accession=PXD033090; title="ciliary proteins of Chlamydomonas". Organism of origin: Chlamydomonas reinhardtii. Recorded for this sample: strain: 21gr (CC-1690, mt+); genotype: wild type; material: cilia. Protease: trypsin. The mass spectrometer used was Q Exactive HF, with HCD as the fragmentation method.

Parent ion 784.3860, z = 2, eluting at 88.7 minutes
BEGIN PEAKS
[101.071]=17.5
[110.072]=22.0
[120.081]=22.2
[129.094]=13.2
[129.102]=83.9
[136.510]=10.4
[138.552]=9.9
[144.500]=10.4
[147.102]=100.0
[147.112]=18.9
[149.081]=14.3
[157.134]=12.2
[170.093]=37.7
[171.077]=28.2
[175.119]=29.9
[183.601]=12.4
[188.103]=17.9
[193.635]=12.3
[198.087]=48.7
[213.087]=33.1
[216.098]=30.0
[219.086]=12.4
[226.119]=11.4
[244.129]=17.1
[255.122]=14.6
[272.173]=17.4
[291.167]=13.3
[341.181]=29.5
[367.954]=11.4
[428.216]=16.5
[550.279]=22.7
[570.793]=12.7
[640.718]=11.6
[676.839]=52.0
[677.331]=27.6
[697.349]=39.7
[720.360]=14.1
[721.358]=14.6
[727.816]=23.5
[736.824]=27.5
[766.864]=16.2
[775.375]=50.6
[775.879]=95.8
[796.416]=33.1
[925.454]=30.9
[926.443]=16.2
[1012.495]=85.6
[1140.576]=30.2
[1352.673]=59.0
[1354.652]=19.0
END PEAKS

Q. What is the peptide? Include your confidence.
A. {"QSPDKSEVFLMMR": "very high, 99%"}

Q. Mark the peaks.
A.
775.879: parent-NH3++
1012.495: y8
1352.673: y11
676.839: y11++
775.375: parent-H2O++
198.087: b2-H2O
697.349: y5
213.087: int PD
796.416: y6
925.454: y7
1140.576: y9
216.098: b2
175.119: y1
341.181: int PDK
550.279: y4
120.081: imm(F)
188.103: a2
101.071: a1
244.129: int DK
428.216: int SPDK
720.360: y12++
570.793: y9++